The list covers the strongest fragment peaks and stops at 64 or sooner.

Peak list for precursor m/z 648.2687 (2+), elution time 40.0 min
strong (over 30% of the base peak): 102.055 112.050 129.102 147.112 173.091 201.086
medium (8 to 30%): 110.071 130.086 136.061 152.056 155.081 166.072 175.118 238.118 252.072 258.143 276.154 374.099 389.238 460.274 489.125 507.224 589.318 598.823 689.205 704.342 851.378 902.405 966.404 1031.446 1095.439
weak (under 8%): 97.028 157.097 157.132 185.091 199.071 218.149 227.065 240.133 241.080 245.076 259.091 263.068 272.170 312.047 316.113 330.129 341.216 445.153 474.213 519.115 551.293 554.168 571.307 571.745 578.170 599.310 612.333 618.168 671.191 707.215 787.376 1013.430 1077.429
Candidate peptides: {"AEEDM[+15.9949]DEALEK": "50%", "AEEDM[+15.9949]DEAIEK": "50%"}
Measured neutral mass: 1294.523 Da
Annotated peaks, assuming the first: imm(E) 102.06, y1-H2O 129.10, y1-NH3 130.09, y1 147.11, a2 173.09, b2 201.09, int(ED-H2O) 227.07, int(EE-H2O) 241.08, int(ED) 245.08, y2-H2O 258.14, int(EE) 259.09, int(DM[+15.9949]) 263.07, y2 276.15, int(DEA) 316.11, b3 330.13, y3 389.24, b4 445.15, y4 460.27, y5-H2O 571.31, y5 589.32, b6-H2O 689.21, y6 704.34, b6 707.22, y7-CH4SO 787.38, y7 851.38, y8-CH4SO 902.41, y8 966.40, y9-CH4SO 1031.45, y9-H2O 1077.43, y9 1095.44

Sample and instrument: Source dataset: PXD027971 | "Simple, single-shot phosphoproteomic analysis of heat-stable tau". Species listed for the study: Macaca mulatta and Rattus norvegicus. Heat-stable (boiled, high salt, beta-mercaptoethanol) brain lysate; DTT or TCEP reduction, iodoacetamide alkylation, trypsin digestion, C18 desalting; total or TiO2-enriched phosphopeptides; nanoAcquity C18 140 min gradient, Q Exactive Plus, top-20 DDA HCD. The peptides result from digestion with trypsin.